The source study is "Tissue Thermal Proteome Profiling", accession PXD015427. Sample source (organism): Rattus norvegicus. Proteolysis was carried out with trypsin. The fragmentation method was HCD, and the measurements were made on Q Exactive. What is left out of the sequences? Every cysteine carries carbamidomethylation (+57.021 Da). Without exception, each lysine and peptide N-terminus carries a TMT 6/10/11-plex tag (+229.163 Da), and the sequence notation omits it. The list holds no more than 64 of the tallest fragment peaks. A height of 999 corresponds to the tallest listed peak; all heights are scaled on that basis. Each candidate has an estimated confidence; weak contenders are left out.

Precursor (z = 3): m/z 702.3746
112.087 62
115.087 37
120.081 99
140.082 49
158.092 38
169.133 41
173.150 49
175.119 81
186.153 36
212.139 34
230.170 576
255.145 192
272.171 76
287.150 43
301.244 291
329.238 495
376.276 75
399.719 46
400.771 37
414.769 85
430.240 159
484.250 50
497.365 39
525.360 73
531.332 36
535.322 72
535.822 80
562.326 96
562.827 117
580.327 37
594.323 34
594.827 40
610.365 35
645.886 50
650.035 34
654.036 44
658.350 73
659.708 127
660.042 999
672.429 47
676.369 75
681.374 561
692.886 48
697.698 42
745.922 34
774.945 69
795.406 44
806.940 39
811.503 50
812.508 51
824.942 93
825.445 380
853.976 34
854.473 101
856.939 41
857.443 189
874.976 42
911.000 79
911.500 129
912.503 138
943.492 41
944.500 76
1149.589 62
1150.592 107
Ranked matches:
1. VPVFRPM(ox)DLM(ox)VEASPR | confident, 99%
PTMs: oxidation on M7 and oxidation on M10
Precursor mass error: +0.4 ppm
Source protein: Serine/threonine-protein phosphatase 2A 55 kDa regulatory subunit B alpha isoform (Ppp2r2a, P36876)
Taxon: Rattus norvegicus
Precursor neutral mass: 2104.102 Da
Order not fixed by the main ion series: P2-V3, P6-D8, L9-M10, V11-E12, A13-S14
Assigned peaks: 175.119 [y1] | 272.171 [y2] | 430.240 [y4] | 658.350 [y6] | 329.238 [b1] | 525.360 [b3] | 672.429 [b4] | 414.769 [b5²⁺] | 594.323 [b8²⁺] | 158.092 [y1-NH3] | 255.145 [y2-NH3] | 854.473 [y8-CH4SO] | 811.503 [b5-NH3] | 301.244 [a1] | 497.365 [a3] | 112.087 [Imm-R-NH3] | 120.081 [Imm-F] | 230.170 [tag ion] | 594.827 [b8²⁺ 13C] | 812.508 [b5-NH3 13C]